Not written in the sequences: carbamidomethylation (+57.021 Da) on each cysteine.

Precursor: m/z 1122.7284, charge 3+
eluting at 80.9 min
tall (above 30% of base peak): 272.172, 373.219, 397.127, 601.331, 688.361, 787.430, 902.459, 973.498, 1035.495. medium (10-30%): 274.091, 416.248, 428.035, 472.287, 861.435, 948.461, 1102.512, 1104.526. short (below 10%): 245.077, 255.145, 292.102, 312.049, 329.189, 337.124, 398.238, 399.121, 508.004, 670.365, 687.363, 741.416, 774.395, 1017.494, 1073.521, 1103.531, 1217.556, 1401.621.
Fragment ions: DE internal 245.077, y2-17 255.145, y2 272.172, y3 373.219, b4-18 398.238, b4 416.248, y4 472.287, y5 601.331, b7 687.363, y6 688.361, b8 774.395, y7 787.430, b9 861.435, y8 902.459, b10 948.461, y9 973.498, b11-18 1017.494, b11 1035.495, b12-98 1104.526, y11 1217.556, y13-98 1401.621
Assignment: KVTSPSSSSSSS[Phospho]SS[Phospho]DS[Phospho]ES[Phospho]DDEADVSEVTPR (0.30); KVTSPSSSSSSSS[Phospho]S[Phospho]DS[Phospho]ES[Phospho]DDEADVSEVTPR (0.20); KVTSPSSSSSSS[Phospho]S[Phospho]S[Phospho]DSES[Phospho]DDEADVSEVTPR (0.20); KVTSPSSSSSSS[Phospho]S[Phospho]SDS[Phospho]ES[Phospho]DDEADVSEVTPR (0.15)
Observed mass: 3365.163 Da

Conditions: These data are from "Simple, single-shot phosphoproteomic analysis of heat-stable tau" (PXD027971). Species in the dataset: Macaca mulatta and Rattus norvegicus. Experimental condition: material: dorsolateral prefrontal cortex; time: 28.6 years of age; age group: aged; extract: heat-stable fraction, TiO2 phosphopeptide enrichment. Proteolysis was carried out with trypsin. Note that the instrument was Q Exactive.